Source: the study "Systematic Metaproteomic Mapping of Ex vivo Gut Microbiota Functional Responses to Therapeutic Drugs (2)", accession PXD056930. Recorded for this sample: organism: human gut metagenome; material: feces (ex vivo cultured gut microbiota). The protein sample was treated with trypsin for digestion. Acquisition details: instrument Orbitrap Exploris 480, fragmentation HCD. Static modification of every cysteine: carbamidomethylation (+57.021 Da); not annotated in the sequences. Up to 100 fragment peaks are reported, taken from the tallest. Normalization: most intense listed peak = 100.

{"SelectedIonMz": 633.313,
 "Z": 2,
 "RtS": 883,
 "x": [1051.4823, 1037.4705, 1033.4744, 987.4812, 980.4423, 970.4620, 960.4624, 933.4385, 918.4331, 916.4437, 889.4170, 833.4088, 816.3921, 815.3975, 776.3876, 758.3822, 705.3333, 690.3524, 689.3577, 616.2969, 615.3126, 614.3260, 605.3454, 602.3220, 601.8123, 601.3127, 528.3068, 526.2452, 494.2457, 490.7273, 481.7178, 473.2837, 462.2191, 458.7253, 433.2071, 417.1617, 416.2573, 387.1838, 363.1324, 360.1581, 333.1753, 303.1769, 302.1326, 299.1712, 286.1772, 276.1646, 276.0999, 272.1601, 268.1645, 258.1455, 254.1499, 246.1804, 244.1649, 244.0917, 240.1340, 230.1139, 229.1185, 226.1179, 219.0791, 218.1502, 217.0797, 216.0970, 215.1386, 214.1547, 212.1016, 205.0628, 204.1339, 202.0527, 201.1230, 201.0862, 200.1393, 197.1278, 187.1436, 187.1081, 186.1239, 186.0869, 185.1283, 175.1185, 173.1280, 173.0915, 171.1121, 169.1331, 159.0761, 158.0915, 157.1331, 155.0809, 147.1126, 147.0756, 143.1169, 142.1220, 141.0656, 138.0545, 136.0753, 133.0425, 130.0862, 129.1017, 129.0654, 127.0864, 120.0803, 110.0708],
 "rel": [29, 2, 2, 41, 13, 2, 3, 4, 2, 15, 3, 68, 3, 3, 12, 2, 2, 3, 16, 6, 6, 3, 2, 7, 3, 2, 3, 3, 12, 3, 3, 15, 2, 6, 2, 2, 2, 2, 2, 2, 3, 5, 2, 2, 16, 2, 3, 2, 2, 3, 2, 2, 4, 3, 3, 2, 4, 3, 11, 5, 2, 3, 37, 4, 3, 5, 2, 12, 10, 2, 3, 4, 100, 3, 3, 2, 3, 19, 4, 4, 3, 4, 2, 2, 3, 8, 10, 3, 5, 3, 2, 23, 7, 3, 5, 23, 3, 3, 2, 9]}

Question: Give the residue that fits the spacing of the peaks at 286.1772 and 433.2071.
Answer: The two peaks differ by 147.0299; this matches methionine (M) with oxidation, residue mass 147.0354.

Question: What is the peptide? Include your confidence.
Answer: TIAM(+15.99)GSSEGLQR, almost certain

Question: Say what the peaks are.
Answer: 143.1169 [int. GL-CO]; 157.1331 [int. IA-CO]; 158.0915 [y1-NH3]; 171.1121 [int. GL]; 175.1185 [y1]; 185.1283 [int. IA]; 187.1436 [a2]; 197.1278 [b2-H2O]; 205.0628 [int. M(+15.99)G]; 215.1386 [b2]; 217.0797 [int. SE]; 219.0791 [int. AM(+15.99)]; 268.1645 [b3-H2O]; 276.0999 [int. AM(+15.99)G]; 286.1772 [b3]; 299.1712 [int. GLQ]; 303.1769 [y2]; 363.1324 [int. AM(+15.99)GS]; 387.1838 [int. SEGL]; 416.2573 [y3]; 433.2071 [b4]; 458.7253 [y9-CH4SO^2]; 473.2837 [y4]; 481.7178 [y9-H2O^2]; 490.7273 [y9^2]; 494.2457 [y10-CH4SO^2]; 526.2452 [y10^2]; 601.3127 [p-CH4SO^2]; 601.8123 [p-CH4SO^2 M+1]; 602.3220 [y5]; 689.3577 [y6]; 758.3822 [y7-H2O]; 776.3876 [y7]; 815.3975 [y8-H2O]; 816.3921 [y8-NH3]; 833.4088 [y8]; 916.4437 [y9-CH4SO]; 980.4423 [y9]; 987.4812 [y10-CH4SO]; 1033.4744 [y10-H2O]; 1051.4823 [y10]

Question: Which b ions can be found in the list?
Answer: b2, b3 and b4.